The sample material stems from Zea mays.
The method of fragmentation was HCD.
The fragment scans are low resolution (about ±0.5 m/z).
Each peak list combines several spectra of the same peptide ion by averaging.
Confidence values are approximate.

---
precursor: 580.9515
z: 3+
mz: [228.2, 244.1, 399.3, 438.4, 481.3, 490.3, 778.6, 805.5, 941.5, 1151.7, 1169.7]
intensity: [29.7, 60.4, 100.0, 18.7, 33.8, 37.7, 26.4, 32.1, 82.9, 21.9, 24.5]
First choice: AGGEGSLEVHSNIVDEK
Posterior probability: 90%
PTMs: none
Chemical formula: C72H117N21O29
Share of listed intensity explained: 41%
Order not shown by the fragments: A1-G3, E4-L7, E8-V9, H10-I13, V14-K17
Peaks accounted for:
- 490.3: y4
- 778.6: y14^2+
- 941.5: y8
- 1151.7: y10-H2O
- 1169.7: y10